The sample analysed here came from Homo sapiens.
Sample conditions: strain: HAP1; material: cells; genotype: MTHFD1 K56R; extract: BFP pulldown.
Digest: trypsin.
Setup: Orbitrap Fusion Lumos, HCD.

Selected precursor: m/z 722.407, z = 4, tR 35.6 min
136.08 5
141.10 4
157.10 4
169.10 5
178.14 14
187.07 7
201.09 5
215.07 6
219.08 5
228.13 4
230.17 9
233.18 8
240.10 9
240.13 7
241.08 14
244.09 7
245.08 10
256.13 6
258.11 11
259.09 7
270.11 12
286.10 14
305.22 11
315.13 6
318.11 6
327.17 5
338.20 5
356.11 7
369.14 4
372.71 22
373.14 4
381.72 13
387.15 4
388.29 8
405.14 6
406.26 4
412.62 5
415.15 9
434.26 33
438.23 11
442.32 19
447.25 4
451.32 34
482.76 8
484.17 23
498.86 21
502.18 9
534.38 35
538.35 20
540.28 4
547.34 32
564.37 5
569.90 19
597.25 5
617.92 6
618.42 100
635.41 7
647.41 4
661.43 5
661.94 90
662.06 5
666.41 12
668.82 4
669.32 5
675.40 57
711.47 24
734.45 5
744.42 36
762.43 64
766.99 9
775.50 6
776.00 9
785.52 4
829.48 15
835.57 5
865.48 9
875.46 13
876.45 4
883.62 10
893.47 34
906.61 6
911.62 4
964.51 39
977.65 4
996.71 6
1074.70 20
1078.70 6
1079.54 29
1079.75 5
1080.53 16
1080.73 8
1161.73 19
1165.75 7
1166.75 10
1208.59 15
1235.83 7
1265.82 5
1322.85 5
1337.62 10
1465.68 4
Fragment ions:
y1 +K(tmtpro): 451.32
y2 +K(tmtpro): 883.62
y2(2+): 442.32
y3 +I: 996.71
y3(2+): 498.86
y4(2+) +A: 534.38
y5(2+) +A: 569.90
y6 +P: 1235.83
y6(2+): 618.42
y6(3+): 412.62
y7(2+) +S: 661.94
y8(2+) +V: 711.47
y9(2+) +Q: 775.50
b1 +(tmtpro)-E: 434.26
b2 +L: 547.34
b3 +Q: 675.40
b4 +S: 762.43
b5 +M: 893.47
b6 +A: 964.51
b7 +D: 1079.54
b8 +Q(deam): 1208.59
b9 +E: 1337.62
b10 +Q: 1465.68
y9-NH3(2+): 766.99
b4-H2O: 744.42
b5-H2O: 875.46
b5-NH3: 876.45
a1: 406.26
a3: 647.41
a5: 865.48
internal-PA-CO: 141.10
internal-PA: 169.10
internal-AD: 187.07
internal-SM: 219.08
internal-QV: 228.13
internal-EQ-H2O: 240.10
internal-PAA: 240.13
internal-Q(deam)E-H2O: 241.08
internal-DQ(deam): 245.08
internal-SPA: 256.13
internal-EQ: 258.11
internal-Q(deam)E: 259.09
internal-MAD: 318.11
internal-SPAA: 327.17
internal-Q(deam)EQ-H2O: 369.14
internal-Q(deam)EQ: 387.15
internal-SMAD: 405.14
internal-DQ(deam)EQ: 502.18
internal-PAAIK(tmtpro): 785.52
tag ion: 305.22
y9(2+) M+1: 776.00
Top candidate: (tmtpro)-ELQSMADQ(deam)EQVSPAAIK(tmtpro)K(tmtpro) - 0.85; else (tmtpro)-ELQSMADQEQ(deam)VSPAAIK(tmtpro)K(tmtpro) - 0.10
These differ only in where the modification sits.
Mods: a TMTpro tag on the N-terminus, deamidation on Q8, a TMTpro tag on K17 and a TMTpro tag on K18
Monoisotopic mass: 2885.5990 Da
Bonds covered: 17 of 17
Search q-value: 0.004
Source protein: Pyrroline-5-carboxylate reductase 1, mitochondrial (PYCR1, P32322)
Observed mass: 2885.599 Da
Stretches of unproven order: none